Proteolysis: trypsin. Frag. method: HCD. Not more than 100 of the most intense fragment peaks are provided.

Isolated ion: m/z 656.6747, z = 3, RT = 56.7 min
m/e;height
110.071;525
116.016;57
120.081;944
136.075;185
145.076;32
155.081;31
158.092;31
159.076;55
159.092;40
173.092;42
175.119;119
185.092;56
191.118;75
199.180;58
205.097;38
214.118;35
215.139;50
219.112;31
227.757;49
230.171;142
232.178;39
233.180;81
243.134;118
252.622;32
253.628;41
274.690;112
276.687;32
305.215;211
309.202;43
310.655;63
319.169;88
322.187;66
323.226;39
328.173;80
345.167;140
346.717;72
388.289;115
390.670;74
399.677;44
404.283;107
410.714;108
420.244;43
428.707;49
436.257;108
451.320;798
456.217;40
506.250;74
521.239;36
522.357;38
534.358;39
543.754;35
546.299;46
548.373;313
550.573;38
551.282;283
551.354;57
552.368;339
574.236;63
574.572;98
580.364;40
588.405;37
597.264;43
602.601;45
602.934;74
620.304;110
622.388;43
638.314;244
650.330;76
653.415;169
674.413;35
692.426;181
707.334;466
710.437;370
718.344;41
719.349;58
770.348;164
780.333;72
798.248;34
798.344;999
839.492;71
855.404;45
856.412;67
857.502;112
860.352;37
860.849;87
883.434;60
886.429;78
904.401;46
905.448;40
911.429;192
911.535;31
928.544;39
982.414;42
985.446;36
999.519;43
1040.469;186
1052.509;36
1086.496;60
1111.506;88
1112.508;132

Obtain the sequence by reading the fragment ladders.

The precursor m/z of 656.6747 at charge 3+ translates to a neutral mass of 1967.002 Da.

y series, read from the C-terminus, beginning at water plus a proton (19.018):
y1 451.320: +432.302 = K(+304.21)
y2 552.368: +101.048 = T
y3 653.415: +101.047 = T
y4 710.437: +57.022 = G
y5 857.502: +147.065 = F
y6 928.544: +71.042 = A
The last y ion falls 1039.47 short of MH+, which corresponds to a gap, not read here

From a start of one proton (1.007), the b ions read from the N-terminal end:
b1 436.257: +435.250 = M with the terminal +304.21
b2 551.282: +115.025 = D
b3 638.314: +87.032 = S
b4 798.344: +160.030 = C(+57.02)
b5 911.429: +113.085 = L/I
b6 1040.469: +129.040 = E
b7 1111.506: +71.037 = A

The matching peptide is (tmtpro)-MDSC(cam)IEAFGTTK(tmtpro); 1966.999 Da is its calculated mass. The ladders do not distinguish L from I.

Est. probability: 99%
Assigned peaks: 451.32 [y1] | 552.37 [y2] | 276.69 [y2^2+] | 653.42 [y3] | 710.44 [y4] | 857.50 [y5] | 928.54 [y6] | 436.26 [b1] | 551.28 [b2] | 638.31 [b3] | 798.34 [b4] | 911.43 [b5] | 1040.47 [b6] | 1111.51 [b7] | 534.36 [y2-18] | 692.43 [y4-18] | 346.72 [y4-18^2+] | 839.49 [y5-18] | 620.30 [b3-18] | 780.33 [b4-18] | 770.35 [a4] | 883.43 [a5] | 159.08 [internal-GT] | 191.12 [internal-AF-28] | 205.10 [internal-FG] | 215.14 [internal-IE-28] | 219.11 [internal-AF] | 243.13 [internal-IE] | 120.08 [F immonium] | 305.22 [tag ion]